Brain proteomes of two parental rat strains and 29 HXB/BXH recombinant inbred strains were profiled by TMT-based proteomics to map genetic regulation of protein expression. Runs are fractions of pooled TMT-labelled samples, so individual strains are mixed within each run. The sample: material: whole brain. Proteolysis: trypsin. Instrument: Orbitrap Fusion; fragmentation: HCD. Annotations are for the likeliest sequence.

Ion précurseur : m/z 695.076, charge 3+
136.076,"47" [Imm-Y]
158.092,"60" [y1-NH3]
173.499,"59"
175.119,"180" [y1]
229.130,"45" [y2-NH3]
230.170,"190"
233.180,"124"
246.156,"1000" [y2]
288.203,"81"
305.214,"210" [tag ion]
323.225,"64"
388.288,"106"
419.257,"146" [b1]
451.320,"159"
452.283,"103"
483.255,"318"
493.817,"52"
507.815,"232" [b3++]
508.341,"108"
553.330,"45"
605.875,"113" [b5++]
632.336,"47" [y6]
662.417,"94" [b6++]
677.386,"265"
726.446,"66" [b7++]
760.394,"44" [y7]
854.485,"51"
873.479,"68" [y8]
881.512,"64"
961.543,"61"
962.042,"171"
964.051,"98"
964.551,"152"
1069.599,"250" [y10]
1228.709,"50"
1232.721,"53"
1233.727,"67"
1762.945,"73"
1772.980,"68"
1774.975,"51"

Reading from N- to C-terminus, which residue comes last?
Arginine, symbol R.

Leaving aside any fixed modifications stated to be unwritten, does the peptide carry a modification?
Yes, the following: a TMTpro tag on the N-terminus and a TMTpro tag on K3.

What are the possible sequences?
(tmtpro)-NYK(tmtpro)PVLQTIGDAR
P(correct): 0.99